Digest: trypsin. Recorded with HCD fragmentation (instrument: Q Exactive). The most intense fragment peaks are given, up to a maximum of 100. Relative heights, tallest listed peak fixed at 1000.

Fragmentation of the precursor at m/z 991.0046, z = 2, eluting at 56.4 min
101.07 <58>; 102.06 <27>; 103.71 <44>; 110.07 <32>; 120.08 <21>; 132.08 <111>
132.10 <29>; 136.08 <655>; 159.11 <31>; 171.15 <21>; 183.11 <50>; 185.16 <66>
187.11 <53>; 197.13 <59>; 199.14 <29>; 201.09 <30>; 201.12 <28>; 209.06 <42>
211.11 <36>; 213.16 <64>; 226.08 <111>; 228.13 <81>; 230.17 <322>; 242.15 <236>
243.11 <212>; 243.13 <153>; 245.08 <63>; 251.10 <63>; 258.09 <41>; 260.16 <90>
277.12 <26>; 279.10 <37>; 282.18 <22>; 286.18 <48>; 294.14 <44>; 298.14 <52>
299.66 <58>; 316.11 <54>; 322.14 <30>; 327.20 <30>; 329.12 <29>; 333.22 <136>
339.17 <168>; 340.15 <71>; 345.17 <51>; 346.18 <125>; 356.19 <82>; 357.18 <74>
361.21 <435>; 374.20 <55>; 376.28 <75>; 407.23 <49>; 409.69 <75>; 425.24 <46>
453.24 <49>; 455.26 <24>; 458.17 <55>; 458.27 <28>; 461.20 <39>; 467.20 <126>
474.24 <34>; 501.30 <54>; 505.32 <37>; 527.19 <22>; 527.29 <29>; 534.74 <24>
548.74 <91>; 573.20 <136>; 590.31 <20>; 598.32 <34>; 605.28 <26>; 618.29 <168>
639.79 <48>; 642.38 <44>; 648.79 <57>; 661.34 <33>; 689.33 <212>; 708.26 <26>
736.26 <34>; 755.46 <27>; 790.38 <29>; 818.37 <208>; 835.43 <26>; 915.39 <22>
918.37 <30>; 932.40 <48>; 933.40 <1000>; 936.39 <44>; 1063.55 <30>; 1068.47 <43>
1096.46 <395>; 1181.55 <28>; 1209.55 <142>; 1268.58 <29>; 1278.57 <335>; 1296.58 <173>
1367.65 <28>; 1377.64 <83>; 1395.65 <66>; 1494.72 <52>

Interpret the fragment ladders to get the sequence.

For the precursor at m/z 991.0046 in charge state 2+, the neutral mass is 1979.995 Da.

The y ions, taken from the C-terminus, build up from water plus a proton (19.018):
y1 132.10: +113.08 = L/I
y2 260.16: +128.06 = Q
y3 374.20: +114.04 = N
What remains between the final y ion and the whole peptide (MH+)? 1606.80 = a gap, not read here

b series, N-terminal end first, starting from the mass of a proton (1.007):
b1 361.21: +360.20 = M with the terminal +229.16
b2 458.27: +97.06 = P
b3 618.29: +160.02 = C(+57.02)
b4 689.33: +71.04 = A
b5 818.37: +129.04 = E
b6 933.40: +115.03 = D
b7 1096.46: +163.06 = Y
b8 1209.55: +113.09 = L/I
b9 1296.58: +87.03 = S
b10 1395.65: +99.07 = V
b11 1494.72: +99.07 = V

Between the cleavages of b 1494.72 and y 374.20, by the precursor mass: 113.09 = L/I

Spectrum assigned to [TMT6plex]-MPC[Carbamidomethyl]AEDYLSVVLNQL (calc. 1979.990 Da). Telling L from I takes more than these masses.

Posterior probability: 99%
Marked peaks: 101.07 = imm(Q); 102.06 = imm(E); 132.10 = y_1+; 136.08 = imm(Y); 159.11 = SV-CO internal; 171.15 = VV-CO internal; 183.11 = LS-H2O internal; 185.16 = VL-CO internal; 187.11 = SV internal; 199.14 = VV internal; 201.09 = AE internal; 201.12 = LS internal; 213.16 = VL internal; 228.13 = LN internal; 230.17 = cleaved tag; 242.15 = y_2-H2O+; 243.11 = NQ internal; 243.13 = y_2-NH3+; 245.08 = ED internal; 251.10 = DY-CO internal; 258.09 = PC[Carbamidomethyl] internal; 260.16 = y_2+; 279.10 = DY internal; 286.18 = SVV internal; 316.11 = AED internal; 327.20 = VLN internal; 329.12 = PC[Carbamidomethyl]A internal; 333.22 = a_1+; 356.19 = y_3-H2O+; 357.18 = y_3-NH3+; 361.21 = b_1+; 374.20 = y_3+; 455.26 = VLNQ internal; 458.17 = PC[Carbamidomethyl]AE internal; 458.27 = b_2+; 573.20 = PC[Carbamidomethyl]AED internal; 618.29 = b_3+; 661.34 = a_4+; 689.33 = b_4+; 736.26 = PC[Carbamidomethyl]AEDY internal; 790.38 = a_5+; 818.37 = b_5+; 915.39 = b_6-H2O+; 933.40 = b_6+; 1068.47 = a_7+; 1096.46 = b_7+; 1181.55 = a_8+; 1209.55 = b_8+; 1268.58 = a_9+; 1278.57 = b_9-H2O+; 1296.58 = b_9+; 1367.65 = a_10+; 1377.64 = b_10-H2O+; 1395.65 = b_10+; 1494.72 = b_11+